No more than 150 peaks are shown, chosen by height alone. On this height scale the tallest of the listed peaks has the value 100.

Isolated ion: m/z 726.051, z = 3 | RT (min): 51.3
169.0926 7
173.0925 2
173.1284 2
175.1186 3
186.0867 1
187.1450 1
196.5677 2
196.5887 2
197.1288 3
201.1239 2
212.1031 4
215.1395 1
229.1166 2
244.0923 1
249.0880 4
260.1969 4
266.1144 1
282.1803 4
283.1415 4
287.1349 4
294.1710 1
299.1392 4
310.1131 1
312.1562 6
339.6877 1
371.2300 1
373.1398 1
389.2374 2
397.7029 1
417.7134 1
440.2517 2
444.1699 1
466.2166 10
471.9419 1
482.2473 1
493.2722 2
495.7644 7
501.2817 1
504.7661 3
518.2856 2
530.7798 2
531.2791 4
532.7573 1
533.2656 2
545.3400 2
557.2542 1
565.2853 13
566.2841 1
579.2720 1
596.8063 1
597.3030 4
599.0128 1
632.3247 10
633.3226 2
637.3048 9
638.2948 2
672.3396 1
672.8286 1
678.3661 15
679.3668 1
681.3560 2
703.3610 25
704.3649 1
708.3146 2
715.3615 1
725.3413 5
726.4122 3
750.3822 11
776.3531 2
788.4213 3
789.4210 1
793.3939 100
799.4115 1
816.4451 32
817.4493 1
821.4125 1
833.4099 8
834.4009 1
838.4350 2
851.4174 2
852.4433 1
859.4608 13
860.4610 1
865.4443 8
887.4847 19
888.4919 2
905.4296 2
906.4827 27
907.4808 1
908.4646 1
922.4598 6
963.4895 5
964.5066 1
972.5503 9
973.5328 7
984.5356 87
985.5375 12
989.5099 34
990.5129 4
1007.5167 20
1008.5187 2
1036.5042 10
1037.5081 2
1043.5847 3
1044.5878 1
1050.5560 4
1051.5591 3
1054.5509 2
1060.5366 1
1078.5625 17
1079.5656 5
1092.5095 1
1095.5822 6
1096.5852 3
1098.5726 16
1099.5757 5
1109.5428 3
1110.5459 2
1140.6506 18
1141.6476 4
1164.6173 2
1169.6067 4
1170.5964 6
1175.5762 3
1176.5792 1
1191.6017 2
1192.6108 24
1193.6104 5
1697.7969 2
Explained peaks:
| m/z | ion |
|---|---|
| 260.1969 | y2 +LK |
| 389.2374 | y3 +E |
| 518.2856 | y4 +E |
| 632.3247 | y5 +N |
| 703.3610 | y6 +A |
| 816.4451 | y7 +L |
| 887.4847 | y8 +A |
| 984.5356 | y9 +P |
| 1098.5726 | y10 +N |
| 1169.6067 | y11 +A |
| 294.1710 | b2 +RH |
| 466.2166 | b4 +GD |
| 565.2853 | b5 +V |
| 283.1415 | b5(2+) |
| 678.3661 | b6 +L |
| 339.6877 | b6(2+) |
| 793.3939 | b7 +D |
| 906.4827 | b8 +L |
| 1007.5167 | b9 +T |
| 1078.5625 | b10 +A |
| 1192.6108 | b11 +N |
| 596.8063 | b11(2+) |
| 371.2300 | y3-H2O |
| 799.4115 | y7-NH3 |
| 776.3531 | b7-NH3 |
| 989.5099 | b9-H2O |
| 1060.5366 | b10-H2O |
| 530.7798 | b10-H2O(2+) |
| 531.2791 | b10-NH3(2+) |
| 1175.5762 | b11-NH3 |
| 672.3396 | b13-NH3(2+) |
| 821.4125 | b16-NH3(2+) |
| 1164.6173 | a11 |
| 173.0925 | int. TA |
| 186.0867 | int. AN |
| 187.1450 | int. LT-CO |
| 197.1288 | int. LT-H2O |
| 201.1239 | int. LD-CO |
| 212.1031 | int. NP |
| 215.1395 | int. LT |
| 229.1166 | int. LD |
| 244.0923 | int. NE |
| 282.1803 | int. PAL |
| 287.1349 | int. TAN |
| 310.1131 | int. HGD |
| 444.1699 | int. ANEE |
| 566.2841 | b5 M+1 |
| 633.3226 | y5 M+1 |
| 679.3668 | b6 M+1 |
| 704.3649 | y6 M+1 |
| 817.4493 | y7 M+1 |
| 888.4919 | y8 M+1 |
| 907.4808 | b8 M+1 |
| 985.5375 | y9 M+1 |
| 990.5129 | b9-H2O M+1 |
| 1008.5187 | b9 M+1 |
| 1079.5656 | b10 M+1 |
| 1099.5757 | y10 M+1 |
| 1176.5792 | b11-NH3 M+1 |
| 1193.6104 | b11 M+1 |
Leading candidate: RHGDVLDLTANPALANEELK
Est. probability: 99%
PTMs: none
Calculated mass: 2175.1284 Da
Bonds covered: 16 of 19
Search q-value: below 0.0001

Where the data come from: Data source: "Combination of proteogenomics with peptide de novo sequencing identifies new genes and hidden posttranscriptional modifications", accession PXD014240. Sample: Sordaria macrospora. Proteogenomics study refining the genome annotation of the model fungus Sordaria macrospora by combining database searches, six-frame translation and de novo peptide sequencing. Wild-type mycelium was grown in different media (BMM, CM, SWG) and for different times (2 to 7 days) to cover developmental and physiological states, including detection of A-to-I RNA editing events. Experimental condition: strain: R19027 (wild type); genotype: wild type; genome: PRJNA391581; material: mycelium; time: 7 days; medium: BMM liquid medium; method: trypsin digestion, pH 8. Digested with trypsin.